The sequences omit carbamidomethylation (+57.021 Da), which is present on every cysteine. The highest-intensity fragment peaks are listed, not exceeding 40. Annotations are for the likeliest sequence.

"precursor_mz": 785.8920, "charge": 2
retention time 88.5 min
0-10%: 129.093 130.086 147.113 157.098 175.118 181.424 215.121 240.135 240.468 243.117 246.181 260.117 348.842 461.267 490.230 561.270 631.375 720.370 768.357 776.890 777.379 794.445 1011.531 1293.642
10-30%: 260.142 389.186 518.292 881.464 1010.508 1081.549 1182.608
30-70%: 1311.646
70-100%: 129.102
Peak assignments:
- 129.102: y1-H2O
- 130.086: y1-NH3
- 147.113: y1
- 243.117: b2-NH3
- 246.181: y2
- 260.142: b2
- 389.186: b3
- 461.267: y4
- 490.230: b4
- 518.292: y5
- 561.270: b5
- 631.375: y6
- 720.370: y13 2+
- 776.890: prec-H2O 2+
- 777.379: prec-NH3 2+
- 794.445: y7
- 881.464: y8
- 1010.508: y9
- 1081.549: y10
- 1182.608: y11
- 1293.642: y12-H2O
- 1311.646: y12
Possible peptides:
#1 MKETAESYIGSQVK (high, 99%)
Matched intensity: 89%
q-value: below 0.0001
Observed mass: 1569.769 Da
Residues whose order the peaks leave open: S11-Q12

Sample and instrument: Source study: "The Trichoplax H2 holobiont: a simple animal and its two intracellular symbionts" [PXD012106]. Sample source (organism): Trichoplax sp. H2. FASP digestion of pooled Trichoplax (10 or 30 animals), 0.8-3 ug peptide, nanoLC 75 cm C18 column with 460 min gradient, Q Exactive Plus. The sample: material: whole animals. The proteins were cleaved with trypsin. MS/MS fragmentation: HCD.